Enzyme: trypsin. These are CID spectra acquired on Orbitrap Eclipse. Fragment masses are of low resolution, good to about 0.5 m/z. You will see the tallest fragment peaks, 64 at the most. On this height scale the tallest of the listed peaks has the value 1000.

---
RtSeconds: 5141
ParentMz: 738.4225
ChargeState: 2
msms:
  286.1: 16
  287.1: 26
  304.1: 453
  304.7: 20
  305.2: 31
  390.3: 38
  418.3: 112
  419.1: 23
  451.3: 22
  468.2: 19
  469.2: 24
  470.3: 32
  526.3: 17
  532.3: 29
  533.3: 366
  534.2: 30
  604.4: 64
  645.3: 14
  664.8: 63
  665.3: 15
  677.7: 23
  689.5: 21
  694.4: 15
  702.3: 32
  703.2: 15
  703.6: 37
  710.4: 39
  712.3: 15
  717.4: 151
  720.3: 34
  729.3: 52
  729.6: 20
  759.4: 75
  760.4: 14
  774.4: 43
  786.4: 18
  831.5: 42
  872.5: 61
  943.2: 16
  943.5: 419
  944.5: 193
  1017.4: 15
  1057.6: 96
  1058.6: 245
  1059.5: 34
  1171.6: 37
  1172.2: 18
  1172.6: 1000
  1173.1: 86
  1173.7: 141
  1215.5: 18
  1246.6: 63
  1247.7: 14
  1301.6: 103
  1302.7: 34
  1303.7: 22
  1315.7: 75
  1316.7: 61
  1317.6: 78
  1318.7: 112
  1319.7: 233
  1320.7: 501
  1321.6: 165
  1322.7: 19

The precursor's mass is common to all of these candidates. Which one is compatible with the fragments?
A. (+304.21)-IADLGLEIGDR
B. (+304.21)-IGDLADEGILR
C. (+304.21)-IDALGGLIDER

Answer: C ((+304.21)-IDALGGLIDER). b and y ions matched in the spectrum: 9 for A, 6 for B and 17 for C.

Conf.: 99%
Explained peaks:
287.1 y(2)-NH3
304.1 y(2)
390.3 a(1)
418.3 b(1)
419.1 y(3)
532.3 y(4)
533.3 b(2)
534.2 b(2) iso1
604.4 b(3)
689.5 a(4)
702.3 y(6)
703.2 y(6) iso1
717.4 b(4)
729.3 p-H2O 2+
759.4 y(7)
760.4 y(7) iso1
774.4 b(5)
831.5 b(6)
872.5 y(8)
943.5 y(9)
1057.6 b(8)
1058.6 y(10)
1059.5 y(10) iso1
1172.6 b(9)
1301.6 b(10)
1302.7 b(10) iso1